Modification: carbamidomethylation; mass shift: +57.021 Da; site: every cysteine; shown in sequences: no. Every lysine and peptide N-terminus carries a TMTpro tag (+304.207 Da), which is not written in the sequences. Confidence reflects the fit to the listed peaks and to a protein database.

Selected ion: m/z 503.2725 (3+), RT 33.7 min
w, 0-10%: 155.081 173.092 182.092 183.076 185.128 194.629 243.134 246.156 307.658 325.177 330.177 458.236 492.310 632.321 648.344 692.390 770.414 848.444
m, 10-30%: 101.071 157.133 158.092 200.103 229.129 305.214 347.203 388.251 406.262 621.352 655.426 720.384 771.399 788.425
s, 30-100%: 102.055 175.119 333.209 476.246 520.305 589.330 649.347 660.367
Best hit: TNEAQAIETAR
Conf.: 0.99
PTMs: only the fixed ones
Chemical formula: C56[13C]7H107N17[15N]2O23
Precursor error: -0.4 ppm
Cleavages seen: 10 of 10
Observed mass: 1506.796 Da
Order not fixed by the main ion series: none
Identified fragments:
175.119	y1+
246.156	y2+
347.203	y3+
476.246	y4+
589.330	y5+
660.367	y6+
788.425	y7+
406.262	b1+
520.305	b2+
649.347	b3+
720.384	b4+
848.444	b5+
158.092	y1-NH3+
229.129	y2-NH3+
330.177	y3-NH3+
458.236	y4-H2O+
770.414	y7-H2O+
771.399	y7-NH3+
632.321	b3-NH3+
492.310	a2+
621.352	a3+
692.390	a4+
155.081	int. TA-H2O
157.133	int. AI-CO
173.092	int. TA
185.128	int. AI
200.103	int. AQ
243.134	int. IE
101.071	imm(Q)
102.055	imm(E)
305.214	whole tag

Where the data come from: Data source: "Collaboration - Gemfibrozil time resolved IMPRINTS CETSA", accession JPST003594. The sample originates from Homo sapiens. Experimental condition: strain: PC3; fraction: 18. The peptides come from proteins digested with trypsin. Instrument used: Q Exactive. Fragmentation used: HCD.